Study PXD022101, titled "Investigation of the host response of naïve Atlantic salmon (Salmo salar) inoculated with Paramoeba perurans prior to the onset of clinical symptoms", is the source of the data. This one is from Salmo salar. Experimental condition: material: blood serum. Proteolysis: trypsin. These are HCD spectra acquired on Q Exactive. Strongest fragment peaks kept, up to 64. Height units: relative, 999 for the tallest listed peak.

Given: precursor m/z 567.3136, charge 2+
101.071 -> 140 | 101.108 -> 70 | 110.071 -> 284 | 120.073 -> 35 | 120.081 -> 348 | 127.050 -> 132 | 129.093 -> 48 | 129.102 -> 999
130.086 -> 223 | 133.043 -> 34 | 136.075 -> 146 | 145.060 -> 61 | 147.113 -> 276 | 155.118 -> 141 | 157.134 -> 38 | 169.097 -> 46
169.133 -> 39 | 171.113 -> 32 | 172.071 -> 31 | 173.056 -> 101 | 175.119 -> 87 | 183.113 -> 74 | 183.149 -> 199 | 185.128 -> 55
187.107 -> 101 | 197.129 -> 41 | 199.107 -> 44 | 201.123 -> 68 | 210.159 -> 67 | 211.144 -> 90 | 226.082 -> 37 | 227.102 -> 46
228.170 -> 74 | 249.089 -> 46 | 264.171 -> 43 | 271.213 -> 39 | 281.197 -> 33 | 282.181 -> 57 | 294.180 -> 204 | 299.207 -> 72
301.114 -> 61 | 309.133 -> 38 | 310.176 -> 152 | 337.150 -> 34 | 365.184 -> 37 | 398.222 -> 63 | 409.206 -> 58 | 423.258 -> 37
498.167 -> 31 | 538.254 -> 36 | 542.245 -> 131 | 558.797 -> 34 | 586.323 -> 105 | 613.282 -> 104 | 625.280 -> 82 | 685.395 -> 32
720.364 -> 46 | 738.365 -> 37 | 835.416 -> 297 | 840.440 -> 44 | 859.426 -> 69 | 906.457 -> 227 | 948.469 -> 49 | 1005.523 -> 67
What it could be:
#1 KVAPLSEDFK (very strong, 99%)
Intensity explained: 54% | Bond coverage: 9 of 9 | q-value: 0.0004 | Measured neutral mass: 1132.613 Da | Specificity: one end was not made by the enzyme
Ions assigned:
147.113	y1 +K
294.180	y2 +F
409.206	y3 +D
538.254	y4 +E
625.280	y5 +S
738.365	y6 +L
835.416	y7 +P
906.457	y8 +A
1005.523	y9 +V
228.170	b2 +KV
299.207	b3 +A
840.440	b8
129.102	y1-H2O
130.086	y1-NH3
210.159	b2-H2O
211.144	b2-NH3
281.197	b3-H2O
282.181	b3-NH3
101.108	a1
271.213	a3
558.797	precursor-NH3 2+
542.245	internal PLSED
120.081	F immonium